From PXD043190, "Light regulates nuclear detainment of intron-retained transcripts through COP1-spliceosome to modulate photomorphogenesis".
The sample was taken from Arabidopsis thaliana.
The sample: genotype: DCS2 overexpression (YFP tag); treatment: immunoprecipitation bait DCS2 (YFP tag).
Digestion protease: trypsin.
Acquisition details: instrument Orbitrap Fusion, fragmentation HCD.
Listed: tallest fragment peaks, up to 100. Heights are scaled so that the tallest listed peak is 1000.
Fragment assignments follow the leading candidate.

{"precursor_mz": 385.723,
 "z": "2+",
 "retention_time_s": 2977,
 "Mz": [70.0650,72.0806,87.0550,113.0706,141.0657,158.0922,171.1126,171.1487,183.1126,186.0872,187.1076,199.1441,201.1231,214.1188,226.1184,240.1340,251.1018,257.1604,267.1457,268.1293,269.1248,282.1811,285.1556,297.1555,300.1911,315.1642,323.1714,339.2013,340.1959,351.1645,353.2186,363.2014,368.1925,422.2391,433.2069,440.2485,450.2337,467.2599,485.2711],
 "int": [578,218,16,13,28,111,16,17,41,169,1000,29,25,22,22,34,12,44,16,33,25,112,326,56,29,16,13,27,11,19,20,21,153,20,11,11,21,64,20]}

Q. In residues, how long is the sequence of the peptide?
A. A total of 8 residues.

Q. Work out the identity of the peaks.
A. 70.07 (immonium P), 72.08 (immonium V), 87.06 (a1+), 158.09 (a2+), 171.11 (AV internal), 171.15 (VV-CO internal), 183.11 (VT-H2O internal), 186.09 (b2+), 187.11 (y2+), 199.14 (VV internal), 201.12 (VT internal), 257.16 (a3+), 267.15 (b3-H2O+), 268.13 (b3-NH3+), 282.18 (VVT-H2O internal), 285.16 (b3+), 300.19 (VVT internal), 467.26 (b5-H2O+), 485.27 (b5+)

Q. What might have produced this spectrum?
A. NAVVTVPA
ID confidence: 90%
Next best: -

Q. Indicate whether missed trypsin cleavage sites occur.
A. The peptide contains none.

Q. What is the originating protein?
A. Heat shock 70 kDa protein 3 (HSP70-3, O65719), residues 145 to 152 (shared; other genes: 11).